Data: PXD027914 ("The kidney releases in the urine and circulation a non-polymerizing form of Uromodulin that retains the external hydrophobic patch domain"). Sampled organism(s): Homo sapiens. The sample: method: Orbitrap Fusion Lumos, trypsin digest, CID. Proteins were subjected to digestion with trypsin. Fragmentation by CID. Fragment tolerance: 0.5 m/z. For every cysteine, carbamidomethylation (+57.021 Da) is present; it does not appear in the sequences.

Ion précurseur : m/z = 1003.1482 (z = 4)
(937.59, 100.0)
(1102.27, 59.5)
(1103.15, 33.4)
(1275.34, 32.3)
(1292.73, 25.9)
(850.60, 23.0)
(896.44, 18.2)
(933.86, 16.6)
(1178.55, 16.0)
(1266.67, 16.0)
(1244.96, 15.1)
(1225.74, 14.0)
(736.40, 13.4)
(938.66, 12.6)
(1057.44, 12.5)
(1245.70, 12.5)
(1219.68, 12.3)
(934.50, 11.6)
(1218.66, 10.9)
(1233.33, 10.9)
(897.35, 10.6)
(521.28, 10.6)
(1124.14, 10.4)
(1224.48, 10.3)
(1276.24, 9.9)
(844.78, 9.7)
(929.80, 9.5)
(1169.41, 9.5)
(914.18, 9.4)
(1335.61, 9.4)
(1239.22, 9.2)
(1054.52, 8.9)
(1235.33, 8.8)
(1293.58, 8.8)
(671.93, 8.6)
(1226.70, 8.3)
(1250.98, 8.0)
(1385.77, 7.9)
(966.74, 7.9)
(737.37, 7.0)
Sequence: CVPLNN[Deamidated]GCGCWAN[Deamidated]GTYHEAGSEFWADGTCSQWCR
How sure: about even
Could also be: CVPLNNGCGCWAN[Deamidated]GTYHEAGSEFWADGTCSQWCR via the M+1 peak [less likely]; CVPLN[Deamidated]N[Deamidated]GCGCWANGTYHEAGSEFWADGTCSQWCR [less likely]; CVPLN[Deamidated]NGCGCWAN[Deamidated]GTYHEAGSEFWADGTCSQWCR [less likely]
Observed mass: 4008.564 Da
Explained peaks under the best match: 521.28: y3; 736.40: y5; 737.37: y5 isotope; 896.44: y6; 897.35: y6 isotope; 1054.52: y8; 1102.27: b20-H2O 2+; 1169.41: y9; 1224.48: y20 2+; 1250.98: y32 3+; 1292.73: b23 2+; 1385.77: b24 2+